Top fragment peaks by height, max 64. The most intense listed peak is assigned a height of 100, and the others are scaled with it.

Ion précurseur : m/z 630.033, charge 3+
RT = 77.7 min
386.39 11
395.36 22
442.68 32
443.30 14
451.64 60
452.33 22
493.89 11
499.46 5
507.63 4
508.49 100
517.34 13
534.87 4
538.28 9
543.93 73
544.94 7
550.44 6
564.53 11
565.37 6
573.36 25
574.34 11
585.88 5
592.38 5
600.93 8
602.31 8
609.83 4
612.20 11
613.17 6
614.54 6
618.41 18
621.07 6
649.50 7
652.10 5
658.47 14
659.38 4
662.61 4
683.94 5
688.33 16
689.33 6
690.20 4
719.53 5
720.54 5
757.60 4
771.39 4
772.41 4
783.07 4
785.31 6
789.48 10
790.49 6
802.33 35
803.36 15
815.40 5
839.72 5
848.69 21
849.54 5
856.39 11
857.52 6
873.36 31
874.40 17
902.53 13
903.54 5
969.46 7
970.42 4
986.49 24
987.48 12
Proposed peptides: {"(+304.21)-GLVNTLLANDPTSLR": 0.99}
Modified residues: a TMTpro tag on the N-terminus
Chemical formula: C76[13C]7H143N21[15N]2O26
Calculated monoisotopic mass: 1887.0750 Da
Backbone bonds with an ion: 6 of 14
Protein: Serine/threonine-protein kinase mTOR (MTOR, P42345)
Organism: Homo sapiens
Observed mass: 1887.077 Da
Peptide ends: one end was not made by the enzyme
Stretches of unproven order: G1-T5, P11-R15
Labelled peaks: 508.49 b7^2, 543.93 b8^2, 802.33 y7, 873.36 y8, 573.36 y5, 986.49 y9, 395.36 b5^2, 848.69 b14-H2O^2, 874.40 y8 iso1, 688.33 y6, 803.36 y7 iso1, 658.47 b10^2, 902.53 b6, 987.48 y9 iso1, 856.39 y8-NH3, 493.89 y9^2, 789.48 b5, 550.44 y10^2, 689.33 y6 iso1, 790.49 b5 iso1, 903.54 b6 iso1, 771.39 b5-H2O

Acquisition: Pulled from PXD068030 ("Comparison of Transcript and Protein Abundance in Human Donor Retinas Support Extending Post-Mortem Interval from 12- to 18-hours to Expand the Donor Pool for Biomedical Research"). This one is from Homo sapiens. The sample: material: retina (macular punch inferior to fovea); mixed in multiplex: post-mortem interval 12 h and 18 h, 7 donors; fraction: high pH fraction 31% acetonitrile. The sample was digested using trypsin. These are CID spectra acquired on Orbitrap Eclipse. Fragment m/z values are accurate only to about 0.5.